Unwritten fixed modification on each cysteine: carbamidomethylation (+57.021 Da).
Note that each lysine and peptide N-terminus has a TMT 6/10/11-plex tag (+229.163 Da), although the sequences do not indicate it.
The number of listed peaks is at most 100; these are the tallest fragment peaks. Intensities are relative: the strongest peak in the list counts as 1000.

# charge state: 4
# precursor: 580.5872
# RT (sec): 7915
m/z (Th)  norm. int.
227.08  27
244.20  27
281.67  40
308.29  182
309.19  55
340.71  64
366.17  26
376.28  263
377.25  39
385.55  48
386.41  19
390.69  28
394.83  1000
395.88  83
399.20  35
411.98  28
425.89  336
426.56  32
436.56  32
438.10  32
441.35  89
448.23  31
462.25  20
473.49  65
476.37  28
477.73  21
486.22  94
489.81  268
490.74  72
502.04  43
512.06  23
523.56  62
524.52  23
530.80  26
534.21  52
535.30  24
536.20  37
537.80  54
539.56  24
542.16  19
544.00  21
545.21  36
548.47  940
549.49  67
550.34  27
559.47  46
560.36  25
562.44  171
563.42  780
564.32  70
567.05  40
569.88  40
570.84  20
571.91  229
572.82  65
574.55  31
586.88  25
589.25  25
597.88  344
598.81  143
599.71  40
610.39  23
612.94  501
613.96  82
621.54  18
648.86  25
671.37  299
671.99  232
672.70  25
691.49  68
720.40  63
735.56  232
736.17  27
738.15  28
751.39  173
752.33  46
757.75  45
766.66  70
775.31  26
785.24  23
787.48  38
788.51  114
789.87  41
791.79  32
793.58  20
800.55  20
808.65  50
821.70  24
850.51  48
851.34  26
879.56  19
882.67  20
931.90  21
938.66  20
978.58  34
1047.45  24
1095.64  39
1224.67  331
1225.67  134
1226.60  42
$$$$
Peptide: QQPPAVQFVPPLPEWK (confidence 99%)
Modifications: only the fixed ones
Calculated mass: 2318.3193 Da
Mass error: +0.2 ppm
Intensity explained: 64%
Bond coverage: 9 of 15
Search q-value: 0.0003
From protein: Lysine-specific histone demethylase 1A (KDM1A, O60341)
Species: Homo sapiens
Order not fixed by the main ion series: Q1-Q2, P3-A5, P10-L12, P13-E14
Marked peaks: 376.28 [y1 +K]; 562.44 [y2 +W]; 788.51 [y4 +PE]; 394.83 [y4^2]; 1095.64 [y7 +PPL]; 548.47 [y7^2]; 597.88 [y8^2 +V]; 671.37 [y9^2 +F]; 735.56 [y10^2 +Q]; 486.22 [b2 +QQ]; 751.39 [b5 +PPA]; 850.51 [b6 +V]; 425.89 [b6^2]; 978.58 [b7 +Q]; 489.81 [b7^2]; 563.42 [b8^2 +F]; 1224.67 [b9 +V]; 612.94 [b9^2]; 377.25 [y1 M+1]; 752.33 [b5 M+1]; 851.34 [b6 M+1]; 1225.67 [b9 M+1]

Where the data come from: Sample from Homo sapiens. Experimental condition: fraction: 18. The enzyme used for digestion was trypsin. These are CID spectra acquired on Orbitrap Fusion Lumos. Fragments were measured at unit resolution, so match them within 0.5 m/z.